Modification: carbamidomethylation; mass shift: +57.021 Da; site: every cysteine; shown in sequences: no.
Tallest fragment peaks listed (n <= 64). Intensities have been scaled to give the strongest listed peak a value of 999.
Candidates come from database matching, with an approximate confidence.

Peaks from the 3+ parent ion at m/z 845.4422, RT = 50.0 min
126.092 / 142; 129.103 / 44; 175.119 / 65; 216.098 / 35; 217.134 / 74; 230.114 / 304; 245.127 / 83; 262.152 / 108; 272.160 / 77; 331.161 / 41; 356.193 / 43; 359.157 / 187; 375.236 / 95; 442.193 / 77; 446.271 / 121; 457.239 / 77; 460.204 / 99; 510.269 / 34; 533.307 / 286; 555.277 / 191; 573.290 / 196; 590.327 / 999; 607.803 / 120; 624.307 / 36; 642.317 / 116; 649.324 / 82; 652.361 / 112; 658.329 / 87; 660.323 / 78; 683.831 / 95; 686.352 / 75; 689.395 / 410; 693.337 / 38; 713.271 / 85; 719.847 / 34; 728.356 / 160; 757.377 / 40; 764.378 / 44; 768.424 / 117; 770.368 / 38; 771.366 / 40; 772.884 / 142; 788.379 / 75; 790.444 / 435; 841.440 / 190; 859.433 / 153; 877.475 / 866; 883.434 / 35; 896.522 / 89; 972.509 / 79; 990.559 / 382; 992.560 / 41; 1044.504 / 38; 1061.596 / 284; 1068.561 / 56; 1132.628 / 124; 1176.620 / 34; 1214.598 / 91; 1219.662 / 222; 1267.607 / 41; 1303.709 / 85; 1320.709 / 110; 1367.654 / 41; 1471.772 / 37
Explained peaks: 175.119 (y1) | 262.152 (y2) | 375.236 (y3) | 446.271 (y4) | 533.307 (y5) | 590.327 (y6) | 689.395 (y7) | 790.444 (y8) | 877.475 (y9) | 990.559 (y10) | 1061.596 (y11) | 1132.628 (y12) | 1219.662 (y13) | 1320.709 (y14) | 230.114 (b2) | 359.157 (b3) | 460.204 (b4) | 573.290 (b5) | 660.323 (b6) | 788.379 (b7) | 1044.504 (b10) | 1214.598 (b11) | 607.803 (b11 2+) | 658.329 (b12 2+) | 772.884 (b15 2+) | 245.127 (y2-NH3) | 972.509 (y20-H2O 2+) | 442.193 (b4-H2O) | 555.277 (b5-H2O) | 770.368 (b7-H2O) | 649.324 (b12-H2O 2+) | 693.337 (b13-NH3 2+) | 728.356 (b14-H2O 2+) | 331.161 (a3) | 216.098 (int. SQ) | 272.160 (int. K(+42.01)T) | 356.193 (int. GQK(+42.01)) | 457.239 (int. GQK(+42.01)T) | 126.092 (Imm-K(ac)-NH3)
Putative IDs:
1) TQETLSQAGQK(+42.01)TSAALSTVGSAISR (confidence 99%)
PTMs: acetylation on K11
Molecular formula: C104H180N32O41
Calculated monoisotopic mass: 2533.2984 Da
Precursor error: +2.5 ppm
Explained intensity: 80%
Backbone bonds with an ion: 21 of 24
From protein: Tumor protein D54 (TPD52L2, O43399)
Residues: 129-153
Precursor neutral mass: 2533.305 Da
Stretches of unproven order: T1-Q2, A8-Q10

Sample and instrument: Sample: Homo sapiens. Proteins were digested with trypsin. Tandem mass spectra were obtained by HCD.